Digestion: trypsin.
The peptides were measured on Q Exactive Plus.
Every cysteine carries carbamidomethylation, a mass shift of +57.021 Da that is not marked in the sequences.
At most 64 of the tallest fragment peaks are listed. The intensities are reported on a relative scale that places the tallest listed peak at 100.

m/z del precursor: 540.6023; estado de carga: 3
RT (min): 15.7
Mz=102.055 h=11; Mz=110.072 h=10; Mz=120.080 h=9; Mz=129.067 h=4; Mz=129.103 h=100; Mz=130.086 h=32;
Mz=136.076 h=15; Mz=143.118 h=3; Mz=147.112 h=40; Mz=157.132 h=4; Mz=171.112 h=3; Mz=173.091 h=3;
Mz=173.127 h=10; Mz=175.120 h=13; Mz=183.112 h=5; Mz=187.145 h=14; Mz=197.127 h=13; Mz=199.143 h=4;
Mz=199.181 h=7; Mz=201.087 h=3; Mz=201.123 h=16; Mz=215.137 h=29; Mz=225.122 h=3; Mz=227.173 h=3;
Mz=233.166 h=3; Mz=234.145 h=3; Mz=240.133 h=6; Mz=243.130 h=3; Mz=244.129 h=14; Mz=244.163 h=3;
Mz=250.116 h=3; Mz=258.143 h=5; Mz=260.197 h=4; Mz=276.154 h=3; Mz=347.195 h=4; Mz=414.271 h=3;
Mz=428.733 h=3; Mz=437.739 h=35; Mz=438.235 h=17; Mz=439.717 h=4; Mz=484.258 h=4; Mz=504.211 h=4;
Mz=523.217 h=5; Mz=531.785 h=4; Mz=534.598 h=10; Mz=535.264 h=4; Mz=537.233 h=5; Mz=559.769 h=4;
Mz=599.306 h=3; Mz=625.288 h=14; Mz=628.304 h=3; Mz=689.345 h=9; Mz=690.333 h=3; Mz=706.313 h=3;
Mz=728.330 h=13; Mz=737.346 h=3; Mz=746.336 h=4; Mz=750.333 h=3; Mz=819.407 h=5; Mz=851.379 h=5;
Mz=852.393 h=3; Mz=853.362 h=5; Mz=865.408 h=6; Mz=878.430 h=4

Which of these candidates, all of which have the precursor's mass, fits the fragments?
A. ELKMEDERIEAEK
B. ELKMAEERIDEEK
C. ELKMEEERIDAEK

ELKMEDERIEAEK, choice A. Ion types: b and y; matched: 10 for A, 7 for B and 8 for C.

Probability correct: 0.99
Labelled peaks: 129.103 -> y1-H2O | 147.112 -> y1 | 437.739 -> y7²⁺ | 130.086 -> y1-NH3 | 215.137 -> a2 | 625.288 -> y10²⁺ | 728.330 -> b6-H2O | 102.055 -> a1 | 534.598 -> p-H2O³⁺ | 689.345 -> y11²⁺ | 258.143 -> y2-H2O | 559.769 -> y9²⁺ | 504.211 -> KMED internal | 484.258 -> b4-H2O | 347.195 -> y3 | 746.336 -> b6 | 276.154 -> y2 | 243.130 -> b2 | 737.346 -> b12²⁺ | 428.733 -> y7-H2O²⁺ | 628.304 -> b10-H2O²⁺ | 225.122 -> b2-H2O